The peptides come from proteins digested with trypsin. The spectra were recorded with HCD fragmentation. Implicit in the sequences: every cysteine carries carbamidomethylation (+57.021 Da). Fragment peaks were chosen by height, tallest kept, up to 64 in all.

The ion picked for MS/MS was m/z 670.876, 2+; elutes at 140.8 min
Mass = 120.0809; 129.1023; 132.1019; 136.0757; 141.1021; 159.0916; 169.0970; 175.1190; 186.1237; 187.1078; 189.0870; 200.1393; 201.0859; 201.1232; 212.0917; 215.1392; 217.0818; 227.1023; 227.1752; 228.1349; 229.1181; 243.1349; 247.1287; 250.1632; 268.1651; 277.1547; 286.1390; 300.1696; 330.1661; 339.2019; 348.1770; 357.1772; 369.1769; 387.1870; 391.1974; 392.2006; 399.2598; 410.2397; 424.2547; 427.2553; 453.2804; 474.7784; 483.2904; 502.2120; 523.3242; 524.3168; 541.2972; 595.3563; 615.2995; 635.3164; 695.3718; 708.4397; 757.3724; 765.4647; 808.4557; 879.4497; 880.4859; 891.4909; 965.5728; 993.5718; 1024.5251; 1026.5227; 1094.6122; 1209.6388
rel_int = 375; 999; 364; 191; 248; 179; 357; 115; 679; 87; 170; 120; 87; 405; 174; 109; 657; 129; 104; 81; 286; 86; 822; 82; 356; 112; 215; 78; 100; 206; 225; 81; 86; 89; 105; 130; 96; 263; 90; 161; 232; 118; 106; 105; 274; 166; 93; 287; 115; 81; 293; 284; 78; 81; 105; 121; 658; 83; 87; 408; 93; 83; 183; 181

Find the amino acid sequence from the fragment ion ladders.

Converting the precursor at m/z 670.876 (2+) to neutral mass gives 1339.737 Da.

y series, read from the C-terminus, starting from water plus a proton (19.018):
y1 132.1019: +113.0841 = L/I
y2 247.1287: +115.0268 = D
y3 348.1770: +101.0483 = T
Gap between the last y ion and the whole peptide (MH+): 992.57 = a stretch of undetermined residues

b series, reading in from the N-terminus, initial value a proton (1.007):
b2 186.1237: +185.1164 = maybe G + K; order not shown
b(n) 453.2804: +267.1567 = a stretch of undetermined residues
b(n) 524.3168: +71.0364 = A
b(n) 595.3563: +71.0395 = A
b(n) 708.4397: +113.0834 = L/I
b(n) 765.4647: +57.0250 = G
b(n) 880.4859: +115.0212 = D
b(n) 993.5718: +113.0859 = L/I
b(n) 1094.6122: +101.0404 = T
b(n) 1209.6388: +115.0266 = D
Gap from the last b ion to MH+ - H2O: 113.10 = L/I

Putting the steps together: <gap 185.1164><gap 267.1567>AALGDLTDL. This is not a full sequence. L = Leu or Ile.

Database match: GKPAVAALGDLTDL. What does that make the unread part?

185.1164 = GK (calculated 185.116)
267.1567 = PAV (calculated 267.158)
Its calculated mass is 1339.735 Da, and the precursor gives 1339.737.

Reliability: near certain
Labelled peaks: 132.10 y1 | 169.10 b2-NH3 | 186.12 b2 | 229.12 y2-H2O | 247.13 y2 | 268.17 int(PAV) | 286.14 int(LGD) | 330.17 y3-H2O | 339.20 int(PAVA) | 348.18 y3 | 357.18 int(ALGD) | 387.19 int(GDLT) | 410.24 int(PAVAA) | 453.28 b5 | 523.32 int(PAVAAL) | 524.32 b6 | 595.36 b7 | 615.30 y6-H2O | 708.44 b8 | 765.46 b9 | 880.49 b10 | 965.57 a11 | 993.57 b11 | 1094.61 b12 | 1209.64 b13